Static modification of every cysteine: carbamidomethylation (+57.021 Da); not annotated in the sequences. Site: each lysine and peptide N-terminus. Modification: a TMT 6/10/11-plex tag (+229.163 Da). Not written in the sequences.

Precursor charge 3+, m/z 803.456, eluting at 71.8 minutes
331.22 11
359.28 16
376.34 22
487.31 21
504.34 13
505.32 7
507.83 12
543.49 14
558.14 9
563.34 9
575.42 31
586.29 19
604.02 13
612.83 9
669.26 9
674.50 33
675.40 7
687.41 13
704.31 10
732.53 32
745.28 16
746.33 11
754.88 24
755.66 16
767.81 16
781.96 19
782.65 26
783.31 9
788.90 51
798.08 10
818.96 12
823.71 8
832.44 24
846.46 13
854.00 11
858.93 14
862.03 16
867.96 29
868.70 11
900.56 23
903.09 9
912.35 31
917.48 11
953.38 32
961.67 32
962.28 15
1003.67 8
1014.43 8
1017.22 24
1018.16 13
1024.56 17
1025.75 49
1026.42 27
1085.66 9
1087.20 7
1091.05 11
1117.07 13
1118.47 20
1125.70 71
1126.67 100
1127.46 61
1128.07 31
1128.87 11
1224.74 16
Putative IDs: unassigned
Observed mass: 2407.346 Da

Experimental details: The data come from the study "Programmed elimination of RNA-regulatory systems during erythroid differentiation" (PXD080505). Species listed for the study: Homo sapiens and Mus musculus. Conditions of this sample: material: sorted blood reticulocytes; method: TMT multiplexed, SPS-MS3 with FAIMS; fraction: BPRP fraction 12. Proteins were subjected to digestion with trypsin. Fragmentation | CID. The fragment scans are low resolution (about ±0.5 m/z).